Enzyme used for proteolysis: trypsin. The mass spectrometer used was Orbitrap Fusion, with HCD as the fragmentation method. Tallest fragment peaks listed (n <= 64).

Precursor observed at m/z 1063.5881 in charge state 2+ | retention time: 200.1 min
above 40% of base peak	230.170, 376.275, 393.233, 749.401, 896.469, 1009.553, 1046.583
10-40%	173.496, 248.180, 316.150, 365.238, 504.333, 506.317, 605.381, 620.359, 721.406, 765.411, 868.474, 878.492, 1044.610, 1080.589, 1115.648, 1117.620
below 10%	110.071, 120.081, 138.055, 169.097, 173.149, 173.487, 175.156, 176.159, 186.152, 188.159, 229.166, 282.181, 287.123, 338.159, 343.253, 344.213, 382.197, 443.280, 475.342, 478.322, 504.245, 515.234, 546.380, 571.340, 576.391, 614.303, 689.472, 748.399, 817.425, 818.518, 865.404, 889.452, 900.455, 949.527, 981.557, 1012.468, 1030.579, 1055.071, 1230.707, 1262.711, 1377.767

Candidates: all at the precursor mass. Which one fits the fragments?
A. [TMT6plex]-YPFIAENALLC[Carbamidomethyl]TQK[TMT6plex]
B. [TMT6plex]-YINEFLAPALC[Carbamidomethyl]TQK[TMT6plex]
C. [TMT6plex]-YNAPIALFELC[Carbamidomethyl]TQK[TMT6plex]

Option B, [TMT6plex]-YINEFLAPALC[Carbamidomethyl]TQK[TMT6plex].

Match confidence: 99%
Assignments: [(230.170, "intact tag"), (1046.583, "y7"), (393.233, "b1"), (749.401, "b4"), (376.275, "y1"), (896.469, "b5"), (1009.553, "b6"), (1080.589, "b7"), (506.317, "b2"), (365.238, "a1"), (765.411, "y4"), (620.359, "b3"), (721.406, "a4"), (1117.620, "y8"), (605.381, "y3"), (878.492, "y5"), (868.474, "a5"), (504.333, "y2"), (478.322, "a2"), (1230.707, "y9"), (1055.071, "prec-NH3++"), (981.557, "a6"), (949.527, "y6"), (169.097, "internal-AP"), (1377.767, "y10"), (504.245, "internal-INEF"), (120.081, "imm(F)"), (282.181, "internal-LAP")]